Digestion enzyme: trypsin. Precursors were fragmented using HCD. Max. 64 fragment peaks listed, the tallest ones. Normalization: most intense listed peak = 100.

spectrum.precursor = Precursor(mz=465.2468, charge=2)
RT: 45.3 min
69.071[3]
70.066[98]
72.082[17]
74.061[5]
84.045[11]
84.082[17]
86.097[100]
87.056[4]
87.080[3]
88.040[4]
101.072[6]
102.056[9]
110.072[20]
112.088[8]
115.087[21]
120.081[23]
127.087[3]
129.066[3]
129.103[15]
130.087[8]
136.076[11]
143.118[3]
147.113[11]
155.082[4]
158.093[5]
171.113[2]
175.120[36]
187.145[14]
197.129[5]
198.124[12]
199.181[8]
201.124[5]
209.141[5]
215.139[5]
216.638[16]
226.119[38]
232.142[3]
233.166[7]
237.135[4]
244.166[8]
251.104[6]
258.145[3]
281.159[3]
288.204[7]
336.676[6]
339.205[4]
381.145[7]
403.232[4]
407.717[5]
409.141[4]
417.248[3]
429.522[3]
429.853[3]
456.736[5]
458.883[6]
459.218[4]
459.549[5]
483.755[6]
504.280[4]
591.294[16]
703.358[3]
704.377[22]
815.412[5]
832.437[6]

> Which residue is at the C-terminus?
The residue is arginine (R).

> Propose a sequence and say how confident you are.
PQLGMIDR
Confidence in the match: 98%

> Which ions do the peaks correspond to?
m/z 70.066: immonium P
m/z 84.045: immonium Q-NH3
m/z 86.097: immonium L/I
m/z 88.040: immonium D
m/z 101.072: immonium Q
m/z 112.088: immonium R-NH3
m/z 143.118: internal LG-CO
m/z 158.093: y1-NH3
m/z 171.113: internal LG
m/z 175.120: y1
m/z 198.124: a2
m/z 226.119: b2
m/z 339.205: b3
m/z 403.232: y3
m/z 407.717: y7-H2O²⁺
m/z 456.736: precursor-NH3²⁺
m/z 591.294: y5
m/z 704.377: y6
m/z 815.412: y7-NH3
m/z 832.437: y7